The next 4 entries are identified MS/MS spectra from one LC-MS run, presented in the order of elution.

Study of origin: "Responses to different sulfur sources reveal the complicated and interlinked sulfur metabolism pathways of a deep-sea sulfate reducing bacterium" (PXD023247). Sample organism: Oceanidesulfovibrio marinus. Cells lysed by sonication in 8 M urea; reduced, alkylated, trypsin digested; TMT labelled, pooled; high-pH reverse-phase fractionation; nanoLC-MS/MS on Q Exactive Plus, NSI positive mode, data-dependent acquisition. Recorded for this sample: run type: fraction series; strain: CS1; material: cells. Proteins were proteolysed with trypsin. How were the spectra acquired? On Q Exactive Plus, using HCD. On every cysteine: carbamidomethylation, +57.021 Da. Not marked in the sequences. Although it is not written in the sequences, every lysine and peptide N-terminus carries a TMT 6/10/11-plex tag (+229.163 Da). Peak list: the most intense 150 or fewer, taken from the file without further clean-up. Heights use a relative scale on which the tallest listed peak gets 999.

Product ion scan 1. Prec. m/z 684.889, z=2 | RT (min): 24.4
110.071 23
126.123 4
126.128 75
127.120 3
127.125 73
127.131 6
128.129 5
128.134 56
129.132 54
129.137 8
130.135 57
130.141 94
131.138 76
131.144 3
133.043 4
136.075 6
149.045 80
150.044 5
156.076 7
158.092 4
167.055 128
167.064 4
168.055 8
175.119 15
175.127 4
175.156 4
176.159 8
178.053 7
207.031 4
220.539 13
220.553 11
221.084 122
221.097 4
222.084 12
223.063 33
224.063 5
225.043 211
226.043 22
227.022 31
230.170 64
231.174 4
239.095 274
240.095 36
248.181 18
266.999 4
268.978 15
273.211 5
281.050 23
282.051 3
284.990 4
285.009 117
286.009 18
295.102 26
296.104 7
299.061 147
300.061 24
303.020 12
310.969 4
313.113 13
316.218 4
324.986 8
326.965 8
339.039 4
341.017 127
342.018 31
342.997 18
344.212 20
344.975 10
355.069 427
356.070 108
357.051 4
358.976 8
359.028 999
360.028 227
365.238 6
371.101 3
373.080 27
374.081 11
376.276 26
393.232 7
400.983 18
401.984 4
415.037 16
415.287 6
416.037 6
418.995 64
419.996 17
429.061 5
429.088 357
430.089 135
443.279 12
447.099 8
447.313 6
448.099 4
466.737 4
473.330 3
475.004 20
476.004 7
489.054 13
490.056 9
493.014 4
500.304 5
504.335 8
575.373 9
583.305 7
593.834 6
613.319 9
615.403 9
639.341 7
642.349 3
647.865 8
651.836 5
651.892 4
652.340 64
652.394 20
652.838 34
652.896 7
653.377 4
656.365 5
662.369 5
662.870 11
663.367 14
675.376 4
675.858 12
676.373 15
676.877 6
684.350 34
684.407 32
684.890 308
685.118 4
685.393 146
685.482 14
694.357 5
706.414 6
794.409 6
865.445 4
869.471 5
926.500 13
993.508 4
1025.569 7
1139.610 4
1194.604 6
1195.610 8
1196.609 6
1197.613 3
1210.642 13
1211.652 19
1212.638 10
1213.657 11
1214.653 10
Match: NVGYMAQK (prob. 90%)
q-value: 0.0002
Interpreted peaks:
684.890: precursor^2
685.393: precursor^2 13C
130.141: tag reporter
131.138: tag reporter
126.128: tag reporter
127.125: tag reporter
230.170: cleaved tag
130.135: tag reporter
128.134: tag reporter
129.132: tag reporter
376.276: y1
344.212: b1
676.373: precursor-17^2
663.367: b4
926.500: y6
443.279: b2
575.373: y3
129.137: tag reporter
504.335: y2
1025.569: y7
127.131: tag reporter
794.409: b5
136.075: imm(Y)
415.287: a2
706.414: y4
676.877: precursor-17^2 13C
500.304: b3
869.471: y5
128.129: tag reporter
126.123: tag reporter
231.174: cleaved tag 13C
993.508: b7
316.218: a1
865.445: b6
131.144: tag reporter
127.120: tag reporter

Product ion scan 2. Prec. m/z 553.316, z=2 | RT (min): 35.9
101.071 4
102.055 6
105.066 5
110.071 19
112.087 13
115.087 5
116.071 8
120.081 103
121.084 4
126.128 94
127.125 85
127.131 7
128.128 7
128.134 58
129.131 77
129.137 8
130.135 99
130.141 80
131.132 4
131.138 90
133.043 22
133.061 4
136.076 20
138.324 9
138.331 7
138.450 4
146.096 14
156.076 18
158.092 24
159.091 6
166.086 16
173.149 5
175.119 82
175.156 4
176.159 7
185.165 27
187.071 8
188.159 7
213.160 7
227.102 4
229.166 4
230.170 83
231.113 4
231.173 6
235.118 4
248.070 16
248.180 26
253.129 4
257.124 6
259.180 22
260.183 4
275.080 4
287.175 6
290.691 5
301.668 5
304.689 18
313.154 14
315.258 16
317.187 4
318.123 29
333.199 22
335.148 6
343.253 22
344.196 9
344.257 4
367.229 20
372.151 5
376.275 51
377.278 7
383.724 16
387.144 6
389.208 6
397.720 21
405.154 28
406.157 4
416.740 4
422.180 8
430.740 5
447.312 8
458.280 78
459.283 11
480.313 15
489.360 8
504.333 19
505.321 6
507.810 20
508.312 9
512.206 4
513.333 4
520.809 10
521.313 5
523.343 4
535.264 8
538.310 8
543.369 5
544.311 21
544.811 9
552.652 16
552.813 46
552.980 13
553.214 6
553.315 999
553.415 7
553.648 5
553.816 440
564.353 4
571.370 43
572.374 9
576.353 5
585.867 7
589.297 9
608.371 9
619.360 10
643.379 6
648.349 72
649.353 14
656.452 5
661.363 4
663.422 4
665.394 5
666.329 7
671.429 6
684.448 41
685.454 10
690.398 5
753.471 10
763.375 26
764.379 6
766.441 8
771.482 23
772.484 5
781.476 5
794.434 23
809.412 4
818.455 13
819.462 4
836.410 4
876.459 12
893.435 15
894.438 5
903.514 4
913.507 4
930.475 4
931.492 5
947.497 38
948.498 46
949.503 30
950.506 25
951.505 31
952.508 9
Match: LDLISCR (prob. 99%)
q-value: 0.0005
Interpreted peaks:
553.315: precursor^2
553.816: precursor^2 13C
130.135: tag reporter
126.128: tag reporter
131.138: tag reporter
127.125: tag reporter
230.170: cleaved tag
175.119: y1
130.141: tag reporter
458.280: b2
129.131: tag reporter
648.349: y5
128.134: tag reporter
571.370: b3
684.448: b4
318.123: y2-17
405.154: y3-17
763.375: y6
158.092: y1-17
771.482: b5
343.253: b1
133.043: imm(C(cam))
544.311: precursor-18^2
315.258: a1
649.353: y5 13C
112.087: imm(R-17)
459.283: b2 13C
753.471: b5-18
685.454: b4 13C
544.811: precursor-18^2 13C
572.374: b3 13C
535.264: y4
422.180: y3
129.137: tag reporter
127.131: tag reporter
128.128: tag reporter
335.148: y2
231.173: cleaved tag 13C
764.379: y6 13C
772.484: b5 13C
656.452: a4
543.369: a3
913.507: b6-18
406.157: y3-17 13C
344.257: b1 13C
131.132: tag reporter

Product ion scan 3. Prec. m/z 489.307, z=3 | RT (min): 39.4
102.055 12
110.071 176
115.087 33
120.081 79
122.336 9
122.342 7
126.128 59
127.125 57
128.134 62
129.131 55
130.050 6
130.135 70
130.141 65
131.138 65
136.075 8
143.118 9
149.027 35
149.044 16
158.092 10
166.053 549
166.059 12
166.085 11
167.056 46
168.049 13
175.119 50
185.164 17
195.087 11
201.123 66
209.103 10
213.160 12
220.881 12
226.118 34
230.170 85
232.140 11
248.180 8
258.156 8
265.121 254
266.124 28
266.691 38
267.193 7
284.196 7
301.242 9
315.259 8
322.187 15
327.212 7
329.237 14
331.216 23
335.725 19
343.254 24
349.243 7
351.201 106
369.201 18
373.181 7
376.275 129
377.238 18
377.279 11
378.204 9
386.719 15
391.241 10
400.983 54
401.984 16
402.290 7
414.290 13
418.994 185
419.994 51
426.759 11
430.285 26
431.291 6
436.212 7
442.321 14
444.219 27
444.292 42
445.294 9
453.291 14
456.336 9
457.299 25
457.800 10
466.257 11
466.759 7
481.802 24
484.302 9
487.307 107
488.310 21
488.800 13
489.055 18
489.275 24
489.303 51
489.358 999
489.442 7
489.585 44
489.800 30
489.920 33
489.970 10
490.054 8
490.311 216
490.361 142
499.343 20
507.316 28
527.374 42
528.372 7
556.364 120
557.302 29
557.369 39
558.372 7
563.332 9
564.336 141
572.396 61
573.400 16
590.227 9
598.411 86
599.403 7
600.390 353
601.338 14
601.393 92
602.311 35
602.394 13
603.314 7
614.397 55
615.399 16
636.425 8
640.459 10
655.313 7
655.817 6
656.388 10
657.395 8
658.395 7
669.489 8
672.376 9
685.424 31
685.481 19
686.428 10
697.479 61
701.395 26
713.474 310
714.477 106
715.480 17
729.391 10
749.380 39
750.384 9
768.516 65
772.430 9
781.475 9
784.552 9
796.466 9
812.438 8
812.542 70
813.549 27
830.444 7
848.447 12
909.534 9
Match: VLGGPQAGIIVGR (prob. 90%)
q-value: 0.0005
Interpreted peaks:
556.364: b4
230.170: cleaved tag
130.135: tag reporter
130.141: tag reporter
131.138: tag reporter
128.134: tag reporter
126.128: tag reporter
127.125: tag reporter
129.131: tag reporter
614.397: y6
489.303: precursor^3
175.119: y1
444.292: y4
557.369: b4 13C
499.343: b3
615.399: y6 13C
442.321: b2
329.237: b1
232.140: y2
158.092: y1-17
909.534: b8
781.475: b6
301.242: a1
445.294: y4 13C
796.466: y8-17
558.372: b4 13C2
528.372: a4

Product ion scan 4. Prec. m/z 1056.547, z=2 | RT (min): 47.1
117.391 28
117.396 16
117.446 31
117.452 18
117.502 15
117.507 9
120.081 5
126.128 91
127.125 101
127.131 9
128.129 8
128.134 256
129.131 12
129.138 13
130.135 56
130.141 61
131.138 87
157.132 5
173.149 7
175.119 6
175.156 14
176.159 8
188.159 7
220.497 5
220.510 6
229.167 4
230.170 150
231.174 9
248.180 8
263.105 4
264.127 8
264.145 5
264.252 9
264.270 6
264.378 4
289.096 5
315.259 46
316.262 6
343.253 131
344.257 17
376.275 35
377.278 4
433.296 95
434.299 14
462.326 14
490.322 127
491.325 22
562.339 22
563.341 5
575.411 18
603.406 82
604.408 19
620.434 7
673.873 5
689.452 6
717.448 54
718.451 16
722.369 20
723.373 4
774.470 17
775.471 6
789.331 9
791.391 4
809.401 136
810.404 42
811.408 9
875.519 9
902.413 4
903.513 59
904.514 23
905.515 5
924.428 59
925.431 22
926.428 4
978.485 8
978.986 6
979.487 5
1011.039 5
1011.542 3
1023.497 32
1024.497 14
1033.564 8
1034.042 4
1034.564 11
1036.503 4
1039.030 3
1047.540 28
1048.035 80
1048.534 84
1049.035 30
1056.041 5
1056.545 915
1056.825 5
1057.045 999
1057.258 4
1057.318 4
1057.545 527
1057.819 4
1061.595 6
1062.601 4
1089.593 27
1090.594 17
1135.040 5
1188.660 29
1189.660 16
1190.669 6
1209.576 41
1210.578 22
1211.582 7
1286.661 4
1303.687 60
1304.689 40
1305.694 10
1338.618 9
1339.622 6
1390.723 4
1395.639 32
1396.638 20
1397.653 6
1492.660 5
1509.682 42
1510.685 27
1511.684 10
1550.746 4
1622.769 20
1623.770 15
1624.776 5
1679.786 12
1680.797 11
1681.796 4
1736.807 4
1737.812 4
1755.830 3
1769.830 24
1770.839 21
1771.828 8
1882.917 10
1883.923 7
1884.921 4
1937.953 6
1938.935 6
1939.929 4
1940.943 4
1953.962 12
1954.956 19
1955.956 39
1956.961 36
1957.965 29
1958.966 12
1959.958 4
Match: LFINGEWVDSCEGK (prob. 99%)
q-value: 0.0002
Interpreted peaks:
1057.045: precursor^2 13C
1056.545: precursor^2
1057.545: precursor^2 13C2
128.134: tag reporter
230.170: cleaved tag
809.401: y5
343.253: b1
490.322: b2
127.125: tag reporter
433.296: y2
126.128: tag reporter
131.138: tag reporter
1048.534: precursor-17^2 13C
603.406: b3
1048.035: precursor-17^2
130.141: tag reporter
1303.687: b9
903.513: b6
924.428: y6
130.135: tag reporter
717.448: b4
315.259: a1
1509.682: y11
810.404: y5 13C
1209.576: y8
1304.689: b9 13C
376.275: y1
1023.497: y7
1395.639: y10
1049.035: precursor-17^2 13C2
1188.660: b8
1047.540: precursor-18^2
1510.685: y11 13C
1089.593: b7
1769.830: y13
904.514: b6 13C
562.339: y3
491.325: b2 13C
1210.578: y8 13C
925.431: y6 13C
1770.839: y13 13C
722.369: y4
1622.769: y12
1396.638: y10 13C
604.408: b3 13C
575.411: a3
1090.594: b7 13C
344.257: b1 13C
774.470: b5
718.451: b4 13C
1189.660: b8 13C
1623.770: y12 13C
434.299: y2 13C
1024.497: y7 13C
462.326: a2
129.138: tag reporter
129.131: tag reporter
1679.786: b12
1680.797: b12 13C
1511.684: y11 13C2
1305.694: b9 13C2
1338.618: y9
811.408: y5 13C2
231.174: cleaved tag 13C
127.131: tag reporter
875.519: a6
128.129: tag reporter
1771.828: y13 13C2
1211.582: y8 13C2
1061.595: a7
689.452: a4
1397.653: y10 13C2
1339.622: y9 13C
316.262: a1 13C
1190.669: b8 13C2
775.471: b5 13C
1492.660: y11-17
563.341: y3 13C
905.515: b6 13C2
120.081: imm(F)
1624.776: y12 13C2
377.278: y1 13C
1062.601: a7 13C
1286.661: b9-17
1681.796: b12 13C2
1390.723: b10
723.373: y4 13C
1736.807: b13
926.428: y6 13C2
1737.812: b13 13C
791.391: y5-18
1550.746: b11